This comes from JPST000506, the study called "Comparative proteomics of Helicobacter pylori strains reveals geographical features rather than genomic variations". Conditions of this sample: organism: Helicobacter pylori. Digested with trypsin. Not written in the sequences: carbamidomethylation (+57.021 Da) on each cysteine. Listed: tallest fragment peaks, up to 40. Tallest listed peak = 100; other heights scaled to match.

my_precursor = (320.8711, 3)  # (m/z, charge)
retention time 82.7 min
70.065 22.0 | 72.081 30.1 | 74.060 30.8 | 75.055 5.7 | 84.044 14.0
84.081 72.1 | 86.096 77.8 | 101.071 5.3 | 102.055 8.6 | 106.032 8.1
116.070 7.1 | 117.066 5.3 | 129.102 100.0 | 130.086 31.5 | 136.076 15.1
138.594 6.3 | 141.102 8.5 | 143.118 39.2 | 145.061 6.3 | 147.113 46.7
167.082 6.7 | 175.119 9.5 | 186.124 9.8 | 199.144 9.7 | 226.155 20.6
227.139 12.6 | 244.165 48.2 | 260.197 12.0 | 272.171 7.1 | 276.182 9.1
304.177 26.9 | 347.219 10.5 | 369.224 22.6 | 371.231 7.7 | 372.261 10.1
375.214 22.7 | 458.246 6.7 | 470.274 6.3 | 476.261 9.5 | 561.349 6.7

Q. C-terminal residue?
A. It is lysine (K).

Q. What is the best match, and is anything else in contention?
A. RFATLKPK
ID confidence: high

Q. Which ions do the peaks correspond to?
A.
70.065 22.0 imm P | 72.081 30.1 unassigned | 74.060 30.8 y1 2+ | 75.055 5.7 unassigned | 84.044 14.0 unassigned
84.081 72.1 imm K-NH3 | 86.096 77.8 imm L/I | 101.071 5.3 unassigned | 102.055 8.6 unassigned | 106.032 8.1 unassigned
116.070 7.1 unassigned | 117.066 5.3 unassigned | 129.102 100.0 y1-H2O | 130.086 31.5 y1-NH3 | 136.076 15.1 unassigned
138.594 6.3 unassigned | 141.102 8.5 unassigned | 143.118 39.2 unassigned | 145.061 6.3 unassigned | 147.113 46.7 y1
167.082 6.7 unassigned | 175.119 9.5 unassigned | 186.124 9.8 unassigned | 199.144 9.7 unassigned | 226.155 20.6 y2-H2O
227.139 12.6 y2-NH3 | 244.165 48.2 y2 | 260.197 12.0 unassigned | 272.171 7.1 unassigned | 276.182 9.1 a2
304.177 26.9 b2 | 347.219 10.5 a3 | 369.224 22.6 unassigned | 371.231 7.7 unassigned | 372.261 10.1 y3
375.214 22.7 b3 | 458.246 6.7 b4-H2O | 470.274 6.3 unassigned | 476.261 9.5 b4 | 561.349 6.7 unassigned